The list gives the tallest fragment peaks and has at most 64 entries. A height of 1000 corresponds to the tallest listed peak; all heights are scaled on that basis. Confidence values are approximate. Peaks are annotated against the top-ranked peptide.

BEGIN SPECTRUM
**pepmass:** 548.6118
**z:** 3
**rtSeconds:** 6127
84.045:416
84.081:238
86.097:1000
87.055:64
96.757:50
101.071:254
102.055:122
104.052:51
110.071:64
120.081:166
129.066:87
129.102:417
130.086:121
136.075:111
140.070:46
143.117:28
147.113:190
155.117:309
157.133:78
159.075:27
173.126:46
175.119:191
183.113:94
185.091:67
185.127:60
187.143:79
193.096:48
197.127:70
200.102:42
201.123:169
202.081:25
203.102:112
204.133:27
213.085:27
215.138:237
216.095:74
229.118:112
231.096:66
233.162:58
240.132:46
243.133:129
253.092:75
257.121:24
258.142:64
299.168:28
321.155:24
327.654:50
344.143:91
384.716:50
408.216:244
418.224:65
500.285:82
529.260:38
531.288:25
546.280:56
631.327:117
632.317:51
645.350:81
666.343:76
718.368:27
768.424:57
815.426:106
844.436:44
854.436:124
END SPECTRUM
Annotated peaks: y1 at 147.113, y4 at 418.224, y5 at 546.280, y6 at 645.350, y8 at 844.436, b2 at 229.118, b3 at 344.143, y1-H2O at 129.102, y1-NH3 at 130.086, y2-H2O at 258.142, y5-NH3 at 529.260, a2 at 201.123, internal AQV at 299.168, Imm-E-H2O at 84.045, Imm-K-NH3 at 84.081, Imm-L/I at 86.097, Imm-Q at 101.071, Imm-E at 102.055
Proposed sequence: VEDLSQQAQVQAAEK
P(correct): 99%
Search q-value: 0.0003
Observed mass: 1642.814 Da

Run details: Source species: Trichoplax sp. H2. Experimental condition: material: whole animals. Digestion enzyme: trypsin. Peptides were fragmented with HCD and the spectra were recorded on Q Exactive.